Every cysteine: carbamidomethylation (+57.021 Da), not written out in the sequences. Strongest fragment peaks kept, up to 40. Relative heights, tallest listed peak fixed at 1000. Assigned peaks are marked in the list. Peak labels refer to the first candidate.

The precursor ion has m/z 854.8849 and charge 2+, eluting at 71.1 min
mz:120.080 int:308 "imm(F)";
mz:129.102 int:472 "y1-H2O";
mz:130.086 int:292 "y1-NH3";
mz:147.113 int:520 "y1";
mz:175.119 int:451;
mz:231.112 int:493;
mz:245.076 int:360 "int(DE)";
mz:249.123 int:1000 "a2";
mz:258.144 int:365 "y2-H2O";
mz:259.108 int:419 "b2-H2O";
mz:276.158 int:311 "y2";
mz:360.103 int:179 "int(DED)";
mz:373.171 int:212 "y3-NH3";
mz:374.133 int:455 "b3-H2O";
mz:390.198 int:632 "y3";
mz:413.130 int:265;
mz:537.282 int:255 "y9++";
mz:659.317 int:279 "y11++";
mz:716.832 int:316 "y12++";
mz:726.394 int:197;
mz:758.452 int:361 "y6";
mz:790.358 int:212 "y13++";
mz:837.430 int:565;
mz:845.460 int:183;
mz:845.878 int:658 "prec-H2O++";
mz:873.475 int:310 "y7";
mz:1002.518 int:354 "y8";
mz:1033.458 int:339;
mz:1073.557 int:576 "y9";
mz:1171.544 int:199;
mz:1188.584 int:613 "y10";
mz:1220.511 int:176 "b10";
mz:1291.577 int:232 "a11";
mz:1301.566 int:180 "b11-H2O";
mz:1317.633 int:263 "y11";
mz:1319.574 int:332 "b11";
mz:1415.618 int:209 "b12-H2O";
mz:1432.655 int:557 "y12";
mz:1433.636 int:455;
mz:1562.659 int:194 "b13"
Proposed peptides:
#1 EFDEDAEDRLVNEK	99%
Mods: none | Calculated monoisotopic mass: 1707.7588 Da | Explained intensity: 79% | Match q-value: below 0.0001 | Order not fixed by the main ion series: R9-L10

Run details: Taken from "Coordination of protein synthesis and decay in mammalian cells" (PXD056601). Organism(s): Mus musculus. Proteins were cut into peptides with trypsin. Spectra were recorded on Orbitrap Exploris 480 using HCD fragmentation.